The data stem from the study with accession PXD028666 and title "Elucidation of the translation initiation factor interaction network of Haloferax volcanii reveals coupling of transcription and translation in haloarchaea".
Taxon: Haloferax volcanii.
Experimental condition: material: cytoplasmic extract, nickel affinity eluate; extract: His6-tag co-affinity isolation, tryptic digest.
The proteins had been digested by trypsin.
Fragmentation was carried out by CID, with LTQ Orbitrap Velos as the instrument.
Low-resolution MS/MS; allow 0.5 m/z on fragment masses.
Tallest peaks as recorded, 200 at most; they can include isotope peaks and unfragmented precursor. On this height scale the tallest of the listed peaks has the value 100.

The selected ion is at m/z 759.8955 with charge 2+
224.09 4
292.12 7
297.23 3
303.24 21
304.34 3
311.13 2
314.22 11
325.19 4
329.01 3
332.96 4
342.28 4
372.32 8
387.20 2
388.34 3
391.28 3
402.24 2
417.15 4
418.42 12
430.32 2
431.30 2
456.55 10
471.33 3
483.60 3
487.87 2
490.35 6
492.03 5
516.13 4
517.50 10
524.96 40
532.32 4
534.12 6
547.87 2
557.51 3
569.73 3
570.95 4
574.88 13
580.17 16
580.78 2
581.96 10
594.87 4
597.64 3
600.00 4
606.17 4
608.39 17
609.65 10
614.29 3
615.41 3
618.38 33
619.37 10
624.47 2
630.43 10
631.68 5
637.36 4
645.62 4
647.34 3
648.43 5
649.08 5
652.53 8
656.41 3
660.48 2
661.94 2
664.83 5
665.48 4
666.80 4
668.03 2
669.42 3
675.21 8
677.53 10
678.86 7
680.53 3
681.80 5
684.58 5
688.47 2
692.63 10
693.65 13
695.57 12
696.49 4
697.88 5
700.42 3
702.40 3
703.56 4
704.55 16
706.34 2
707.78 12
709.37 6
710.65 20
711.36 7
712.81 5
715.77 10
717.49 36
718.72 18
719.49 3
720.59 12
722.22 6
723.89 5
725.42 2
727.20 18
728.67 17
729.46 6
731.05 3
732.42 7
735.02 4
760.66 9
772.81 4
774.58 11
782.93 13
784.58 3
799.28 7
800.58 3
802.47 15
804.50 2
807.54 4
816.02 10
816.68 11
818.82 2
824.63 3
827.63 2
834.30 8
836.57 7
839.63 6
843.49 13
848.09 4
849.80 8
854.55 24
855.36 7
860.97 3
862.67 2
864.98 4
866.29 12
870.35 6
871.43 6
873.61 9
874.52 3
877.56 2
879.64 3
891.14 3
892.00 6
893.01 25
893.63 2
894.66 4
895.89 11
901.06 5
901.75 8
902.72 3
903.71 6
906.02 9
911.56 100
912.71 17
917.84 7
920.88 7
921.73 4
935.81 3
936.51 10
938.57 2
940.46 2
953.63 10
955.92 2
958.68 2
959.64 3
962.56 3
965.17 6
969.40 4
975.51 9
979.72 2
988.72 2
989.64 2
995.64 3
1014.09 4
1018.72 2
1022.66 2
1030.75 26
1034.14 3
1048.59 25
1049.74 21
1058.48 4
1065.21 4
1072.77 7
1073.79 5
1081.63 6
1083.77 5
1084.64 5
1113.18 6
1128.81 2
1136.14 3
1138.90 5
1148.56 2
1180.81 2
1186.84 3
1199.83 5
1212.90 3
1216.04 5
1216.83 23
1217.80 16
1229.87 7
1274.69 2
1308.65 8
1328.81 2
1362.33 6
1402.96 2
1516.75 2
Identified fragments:
303.24 y3
618.38 y6
717.49 y7
854.55 y8
911.56 y9
456.55 y9^2+
1048.59 y10
524.96 y10^2+
704.55 y13^2+
372.32 b3
471.33 b4
608.39 b5
665.48 b6
802.47 b7
700.42 y7-NH3
647.34 b6-H2O
648.43 b6-NH3
619.37 y6 M+1
855.36 y8 M+1
912.71 y9 M+1
Likeliest peptide: (pyro)-QFIVHGHVTVDGAR 99%
Molecular formula: C68H103N21O19 | Calculated monoisotopic mass: 1517.7739 Da | Precursor mass error: +1.7 ppm | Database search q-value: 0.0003 | Protein match: Small ribosomal subunit protein uS4 (rps4, A0A558G966) | Position in protein: 125-138 | Residues whose order the peaks leave open: F2-I3, T9-D11, G12-R14